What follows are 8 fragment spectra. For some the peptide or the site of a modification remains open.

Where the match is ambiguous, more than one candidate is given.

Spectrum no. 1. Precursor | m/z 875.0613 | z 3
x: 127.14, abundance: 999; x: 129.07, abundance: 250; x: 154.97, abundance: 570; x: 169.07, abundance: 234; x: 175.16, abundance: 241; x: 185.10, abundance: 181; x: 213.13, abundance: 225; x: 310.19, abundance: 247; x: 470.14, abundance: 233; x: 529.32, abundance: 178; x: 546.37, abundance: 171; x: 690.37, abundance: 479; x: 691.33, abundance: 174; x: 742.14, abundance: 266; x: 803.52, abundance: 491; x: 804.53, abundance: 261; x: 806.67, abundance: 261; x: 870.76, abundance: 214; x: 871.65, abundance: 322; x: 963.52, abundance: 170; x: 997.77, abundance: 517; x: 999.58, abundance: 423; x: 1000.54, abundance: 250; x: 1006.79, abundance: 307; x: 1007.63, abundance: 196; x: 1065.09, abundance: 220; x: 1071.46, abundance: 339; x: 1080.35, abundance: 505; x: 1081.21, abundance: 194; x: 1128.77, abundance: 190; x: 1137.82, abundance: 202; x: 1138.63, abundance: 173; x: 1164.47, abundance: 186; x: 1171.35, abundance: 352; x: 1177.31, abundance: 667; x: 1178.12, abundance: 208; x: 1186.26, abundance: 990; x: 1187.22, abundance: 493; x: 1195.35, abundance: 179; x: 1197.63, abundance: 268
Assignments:
175.16  y1 +R
546.37  y6
690.37  y8 +GS
803.52  y9 +L
999.58  y11 +PV
1197.63  y13 +PT
742.14  y15++ +RE
806.67  y16++ +E
154.97  b2 +GP
529.32  y6-NH3
1006.79  y20-H3PO4++
127.14  a2
1137.82  y22-H3PO4++ or b22-H2O++
1186.26  y23-H3PO4++ or y22++
691.33  y8 isotope
804.53  y9 isotope
1000.54  y11 isotope
ID: GPPDFSS[+79.9663]DEEREPTPVLGSGASVGR, possible; GPPDFS[+79.9663]SDEEREPTPVLGSGASVGR, possible
The fragments leave the site open.
Protein's organism: Mus musculus; Observed mass: 2622.162 Da

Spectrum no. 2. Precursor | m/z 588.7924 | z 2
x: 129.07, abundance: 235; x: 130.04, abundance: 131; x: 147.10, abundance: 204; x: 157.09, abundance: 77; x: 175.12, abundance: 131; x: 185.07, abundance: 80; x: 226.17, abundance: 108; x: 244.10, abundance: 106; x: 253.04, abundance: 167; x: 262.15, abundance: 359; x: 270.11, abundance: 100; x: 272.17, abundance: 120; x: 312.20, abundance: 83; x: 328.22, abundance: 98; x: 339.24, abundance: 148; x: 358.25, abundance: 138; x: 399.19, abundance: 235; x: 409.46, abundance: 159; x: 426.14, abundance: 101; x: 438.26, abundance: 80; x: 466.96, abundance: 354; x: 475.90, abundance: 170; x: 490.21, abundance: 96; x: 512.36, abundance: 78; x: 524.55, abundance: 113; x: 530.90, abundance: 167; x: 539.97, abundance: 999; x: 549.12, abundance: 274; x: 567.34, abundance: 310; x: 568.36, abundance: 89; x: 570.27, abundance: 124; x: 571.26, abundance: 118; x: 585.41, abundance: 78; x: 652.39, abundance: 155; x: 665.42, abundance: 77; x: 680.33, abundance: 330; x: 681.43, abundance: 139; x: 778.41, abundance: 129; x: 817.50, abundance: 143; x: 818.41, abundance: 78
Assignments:
147.10  y1 +K
244.10  y2 +P
129.07  y1-H2O
226.17  y2-H2O
438.26  y4-H2O
475.90  y9-H3PO4++
312.20  b6-H3PO4++
466.96  b9-H3PO4++
512.36  a5
539.97  precursor-H3PO4++
ID: KGPRTT[+79.9663]DPPK, likely; KGPRT[+79.9663]TDPPK, unlikely
The fragments leave the site open.
Protein's organism: Mus musculus; Observed mass: 1175.570 Da

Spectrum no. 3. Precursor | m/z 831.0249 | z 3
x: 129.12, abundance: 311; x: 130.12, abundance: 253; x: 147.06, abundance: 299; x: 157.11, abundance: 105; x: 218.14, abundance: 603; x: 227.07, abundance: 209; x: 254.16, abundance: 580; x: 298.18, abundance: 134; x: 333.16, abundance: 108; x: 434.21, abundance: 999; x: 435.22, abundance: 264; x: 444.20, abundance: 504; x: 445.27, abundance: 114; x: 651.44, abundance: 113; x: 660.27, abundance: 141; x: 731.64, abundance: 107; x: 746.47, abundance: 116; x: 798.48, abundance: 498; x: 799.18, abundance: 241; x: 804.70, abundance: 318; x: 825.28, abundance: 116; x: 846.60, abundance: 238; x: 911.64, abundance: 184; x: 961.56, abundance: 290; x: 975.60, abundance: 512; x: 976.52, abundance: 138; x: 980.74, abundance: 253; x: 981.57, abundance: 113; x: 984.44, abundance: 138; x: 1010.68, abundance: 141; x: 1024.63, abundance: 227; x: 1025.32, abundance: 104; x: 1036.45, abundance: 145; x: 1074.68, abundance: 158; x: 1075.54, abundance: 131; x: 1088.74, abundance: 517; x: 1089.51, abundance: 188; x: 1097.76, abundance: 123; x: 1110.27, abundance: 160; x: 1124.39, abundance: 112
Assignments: no assignments
ID: none found
Observed mass: 2490.053 Da

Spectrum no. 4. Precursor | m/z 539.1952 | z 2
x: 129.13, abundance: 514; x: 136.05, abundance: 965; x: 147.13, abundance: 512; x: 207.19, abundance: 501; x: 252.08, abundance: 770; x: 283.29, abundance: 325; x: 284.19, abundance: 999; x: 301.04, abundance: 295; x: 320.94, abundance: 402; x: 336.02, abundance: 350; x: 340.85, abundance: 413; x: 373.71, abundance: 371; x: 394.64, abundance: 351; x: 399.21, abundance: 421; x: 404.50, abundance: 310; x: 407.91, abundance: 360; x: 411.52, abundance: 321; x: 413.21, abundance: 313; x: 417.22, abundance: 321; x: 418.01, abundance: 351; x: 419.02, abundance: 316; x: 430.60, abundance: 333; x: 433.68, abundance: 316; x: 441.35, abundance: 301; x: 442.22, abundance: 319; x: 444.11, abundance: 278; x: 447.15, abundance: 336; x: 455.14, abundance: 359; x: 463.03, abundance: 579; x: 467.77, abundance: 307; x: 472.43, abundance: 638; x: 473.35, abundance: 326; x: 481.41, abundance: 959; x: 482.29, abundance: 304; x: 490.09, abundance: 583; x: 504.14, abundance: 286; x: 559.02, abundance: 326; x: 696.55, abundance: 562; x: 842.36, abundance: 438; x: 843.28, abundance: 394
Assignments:
147.13  y1 +K
284.19  y2 +H
399.21  y3 +D
252.08  b2 +HN
129.13  y1-H2O
842.36  y7-H3PO4
417.22  b7-H3PO4++
490.09  precursor-H3PO4++
ID: HNS[+79.9663]MEDHK, confident
Molecular formula: C39H61N14O18PS; Protein's organism: Mus musculus; Observed mass: 1076.376 Da; Order not shown by the fragments: H1-N2, S3-E5

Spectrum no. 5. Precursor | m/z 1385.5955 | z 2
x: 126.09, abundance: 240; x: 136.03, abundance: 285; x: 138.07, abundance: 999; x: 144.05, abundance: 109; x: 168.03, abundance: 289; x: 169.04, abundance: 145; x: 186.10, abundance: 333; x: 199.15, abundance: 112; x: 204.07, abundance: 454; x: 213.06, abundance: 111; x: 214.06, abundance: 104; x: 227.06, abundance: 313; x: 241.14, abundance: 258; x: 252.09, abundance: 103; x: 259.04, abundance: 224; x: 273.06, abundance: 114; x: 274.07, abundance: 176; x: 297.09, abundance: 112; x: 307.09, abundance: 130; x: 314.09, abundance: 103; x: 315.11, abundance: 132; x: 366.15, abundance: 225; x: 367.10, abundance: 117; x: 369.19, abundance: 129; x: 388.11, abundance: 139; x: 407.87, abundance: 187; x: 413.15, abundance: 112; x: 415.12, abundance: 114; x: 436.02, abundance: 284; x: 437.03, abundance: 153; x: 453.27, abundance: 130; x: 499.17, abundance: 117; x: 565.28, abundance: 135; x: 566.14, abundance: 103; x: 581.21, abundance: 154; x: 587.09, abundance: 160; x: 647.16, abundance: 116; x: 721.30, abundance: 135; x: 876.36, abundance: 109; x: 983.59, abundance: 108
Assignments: no assignments
ID: none found
Observed mass: 2769.176 Da

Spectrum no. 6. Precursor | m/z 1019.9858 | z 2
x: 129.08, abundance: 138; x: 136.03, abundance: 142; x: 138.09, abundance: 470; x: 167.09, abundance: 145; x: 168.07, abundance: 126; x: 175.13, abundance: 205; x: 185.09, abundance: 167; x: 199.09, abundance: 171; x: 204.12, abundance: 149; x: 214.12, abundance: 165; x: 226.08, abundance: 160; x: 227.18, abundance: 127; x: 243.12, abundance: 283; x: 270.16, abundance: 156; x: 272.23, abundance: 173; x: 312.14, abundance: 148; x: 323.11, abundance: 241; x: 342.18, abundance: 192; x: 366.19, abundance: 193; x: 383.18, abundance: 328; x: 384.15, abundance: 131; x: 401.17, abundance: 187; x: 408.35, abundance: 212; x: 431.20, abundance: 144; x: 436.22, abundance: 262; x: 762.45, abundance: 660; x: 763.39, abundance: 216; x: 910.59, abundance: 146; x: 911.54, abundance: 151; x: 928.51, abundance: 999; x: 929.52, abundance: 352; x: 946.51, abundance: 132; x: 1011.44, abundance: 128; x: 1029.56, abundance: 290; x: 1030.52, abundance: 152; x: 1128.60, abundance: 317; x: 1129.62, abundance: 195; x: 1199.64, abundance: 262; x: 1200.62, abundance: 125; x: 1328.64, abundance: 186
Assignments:
175.13  y1 +R
431.20  y3 +QQ
762.45  y6 +PSF
946.51  y8 +PS
214.12  b2 +VN
342.18  b3 +Q
928.51  y8-H2O
1029.56  y9-H3PO4
1128.60  y10-H3PO4
1199.64  y11-H3PO4
1328.64  y12-H3PO4
401.17  a4
763.39  y6 isotope
929.52  y8-H2O isotope
1030.52  y9-H3PO4 isotope
1129.62  y10-H3PO4 isotope
1200.62  y11-H3PO4 isotope
ID: VNQSALEAVT[+79.9663]PSPSFQQR, possible; VNQSALEAVTPS[+79.9663]PSFQQR, possible
The fragments leave the site open.
Protein's organism: Mus musculus; Observed mass: 2037.957 Da

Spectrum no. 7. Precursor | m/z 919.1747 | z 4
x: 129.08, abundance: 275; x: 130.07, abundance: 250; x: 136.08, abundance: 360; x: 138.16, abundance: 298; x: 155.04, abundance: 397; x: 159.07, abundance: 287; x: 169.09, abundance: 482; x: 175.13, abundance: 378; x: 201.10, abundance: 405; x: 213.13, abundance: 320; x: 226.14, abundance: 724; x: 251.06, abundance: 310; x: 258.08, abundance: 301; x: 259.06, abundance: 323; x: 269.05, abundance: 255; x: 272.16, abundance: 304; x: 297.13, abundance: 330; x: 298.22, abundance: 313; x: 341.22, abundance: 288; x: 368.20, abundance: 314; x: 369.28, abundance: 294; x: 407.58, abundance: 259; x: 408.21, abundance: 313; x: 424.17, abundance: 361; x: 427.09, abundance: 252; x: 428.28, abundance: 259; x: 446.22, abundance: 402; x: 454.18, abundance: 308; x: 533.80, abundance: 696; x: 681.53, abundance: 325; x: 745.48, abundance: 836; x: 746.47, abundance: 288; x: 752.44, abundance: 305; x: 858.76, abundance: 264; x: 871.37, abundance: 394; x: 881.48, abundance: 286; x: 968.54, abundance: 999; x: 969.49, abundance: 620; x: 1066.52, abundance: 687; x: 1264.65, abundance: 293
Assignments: no assignments
ID: unidentified
Observed mass: 3672.670 Da

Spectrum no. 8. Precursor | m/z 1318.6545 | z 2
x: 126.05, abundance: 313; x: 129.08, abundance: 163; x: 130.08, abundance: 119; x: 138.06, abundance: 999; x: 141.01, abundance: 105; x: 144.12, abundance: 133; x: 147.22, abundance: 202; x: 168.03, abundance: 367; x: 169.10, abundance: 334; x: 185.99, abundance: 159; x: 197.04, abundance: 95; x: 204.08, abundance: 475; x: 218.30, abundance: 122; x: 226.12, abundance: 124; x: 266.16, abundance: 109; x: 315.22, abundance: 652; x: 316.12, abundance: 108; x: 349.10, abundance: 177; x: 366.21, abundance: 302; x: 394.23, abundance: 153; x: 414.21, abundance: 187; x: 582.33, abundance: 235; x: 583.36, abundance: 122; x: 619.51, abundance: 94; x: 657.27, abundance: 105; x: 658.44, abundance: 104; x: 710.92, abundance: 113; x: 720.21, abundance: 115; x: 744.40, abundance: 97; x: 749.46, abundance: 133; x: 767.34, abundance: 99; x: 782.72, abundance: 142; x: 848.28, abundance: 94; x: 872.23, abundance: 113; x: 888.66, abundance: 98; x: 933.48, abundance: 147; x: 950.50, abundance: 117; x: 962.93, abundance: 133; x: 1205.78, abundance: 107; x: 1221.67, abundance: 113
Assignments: no assignments
ID: no peptide assigned
Observed mass: 2635.294 Da

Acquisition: The sample was sourced from Mus musculus. Data were collected on Orbitrap Fusion Lumos. Fragments were measured at unit resolution, so match them within 0.5 m/z.